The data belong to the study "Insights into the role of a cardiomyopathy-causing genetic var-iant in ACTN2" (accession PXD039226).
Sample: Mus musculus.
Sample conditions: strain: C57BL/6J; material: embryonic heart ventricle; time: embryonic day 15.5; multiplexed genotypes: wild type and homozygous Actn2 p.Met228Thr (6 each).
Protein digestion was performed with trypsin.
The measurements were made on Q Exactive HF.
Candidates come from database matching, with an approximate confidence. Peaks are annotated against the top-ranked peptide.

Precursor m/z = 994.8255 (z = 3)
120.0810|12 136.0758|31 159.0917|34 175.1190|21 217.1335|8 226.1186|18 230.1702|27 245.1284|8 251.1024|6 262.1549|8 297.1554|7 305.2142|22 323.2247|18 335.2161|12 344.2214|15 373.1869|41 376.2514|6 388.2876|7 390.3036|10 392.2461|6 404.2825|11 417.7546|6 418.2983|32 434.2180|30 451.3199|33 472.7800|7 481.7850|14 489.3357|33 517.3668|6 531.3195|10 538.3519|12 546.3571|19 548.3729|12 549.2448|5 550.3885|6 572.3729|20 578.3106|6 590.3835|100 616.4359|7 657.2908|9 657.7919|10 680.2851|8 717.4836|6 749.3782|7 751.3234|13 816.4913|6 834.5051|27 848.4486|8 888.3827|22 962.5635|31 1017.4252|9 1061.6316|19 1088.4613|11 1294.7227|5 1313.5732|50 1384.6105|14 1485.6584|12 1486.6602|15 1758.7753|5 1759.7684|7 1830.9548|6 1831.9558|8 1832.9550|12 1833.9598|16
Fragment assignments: y1 +R = 175.12, y3 +C(cam)V = 434.22, y4 +D = 549.24, y5 +M = 680.29, y6 +A = 751.32, y7 +H = 888.38, y8 +E = 1017.43, y9 +A = 1088.46, y11 +PQ = 1313.57, y11++ = 657.29, y12 +A = 1384.61, y13 +T = 1485.66, y15 +SW = 1758.78, b1 +(tmtpro)-I = 418.30, b2 +A = 489.34, b3 +T = 590.38, b5 +PF = 834.51, b6 +Q = 962.56, b7 +V = 1061.63, b3-H2O = 572.37, b5-H2O = 816.49, a1 = 390.30, PF-CO internal = 217.13, PQ internal = 226.12, PF internal = 245.13, YS internal = 251.10, APQ internal = 297.16, PFQ internal = 373.19, imm F = 120.08, imm Y = 136.08, imm W = 159.09, intact tag = 305.21, y11++ 13C = 657.79, y13 13C = 1486.66, y15 13C = 1759.77
Interpretation: (tmtpro)-IATPFQVYSWTAPQAEHAMDC(cam)VR
Certainty: firm
Share of listed intensity explained: 69%
Bonds covered: 18 of 22
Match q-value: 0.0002
Protein match: Clustered mitochondria protein homolog (Cluh, Q5SW19)
Observed mass: 2981.455 Da
Order taken from the database: P4-F5, S9-W10, P13-Q14, C21-V22